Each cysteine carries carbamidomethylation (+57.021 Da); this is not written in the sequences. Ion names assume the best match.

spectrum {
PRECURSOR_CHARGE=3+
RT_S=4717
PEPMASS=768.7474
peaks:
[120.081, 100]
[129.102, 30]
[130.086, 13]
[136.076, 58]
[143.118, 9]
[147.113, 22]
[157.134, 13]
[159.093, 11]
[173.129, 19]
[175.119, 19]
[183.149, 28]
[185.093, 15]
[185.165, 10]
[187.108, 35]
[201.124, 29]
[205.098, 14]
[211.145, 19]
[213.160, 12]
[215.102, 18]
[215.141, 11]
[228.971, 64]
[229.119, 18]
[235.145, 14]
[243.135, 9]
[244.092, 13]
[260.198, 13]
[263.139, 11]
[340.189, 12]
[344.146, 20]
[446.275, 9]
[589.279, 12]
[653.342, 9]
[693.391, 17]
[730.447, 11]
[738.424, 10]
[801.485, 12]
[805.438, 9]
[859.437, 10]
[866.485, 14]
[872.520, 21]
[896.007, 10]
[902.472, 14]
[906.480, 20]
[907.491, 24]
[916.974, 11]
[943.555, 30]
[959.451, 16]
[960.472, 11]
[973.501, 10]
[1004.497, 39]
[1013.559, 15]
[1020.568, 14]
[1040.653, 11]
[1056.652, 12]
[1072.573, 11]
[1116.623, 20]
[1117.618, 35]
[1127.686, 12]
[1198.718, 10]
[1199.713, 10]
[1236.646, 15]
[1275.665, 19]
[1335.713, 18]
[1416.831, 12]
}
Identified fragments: 120.081: imm(F), 129.102: y1-H2O+, 130.086: y1-NH3+, 136.076: imm(Y), 147.113: y1+, 185.093: a2+, 730.447: y7+, 801.485: y8+, 872.520: y9+, 943.555: y10+, 959.451: b9+, 1056.652: y11+, 1127.686: y12+, 1198.718: y13+, 1199.713: y13+ 13C, 1416.831: y15+
Call: DPSTNPYLAFAAIAAAALDGVKK - 90%
Calculated monoisotopic mass: 2303.2161 Da
Intensity explained: 32%
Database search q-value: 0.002
Peptide ends: one end was not made by the enzyme
Residues whose order the peaks leave open: D1-L8, A17-K22

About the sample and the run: Sample details: organism: Metallosphaera javensis and Candidatus Micrarchaeota ARM-1; material: whole cells; treatment: co-culture with symbiont ARM-1. The protein sample was treated with trypsin for digestion. Run on Orbitrap Exploris 480, fragmented with HCD.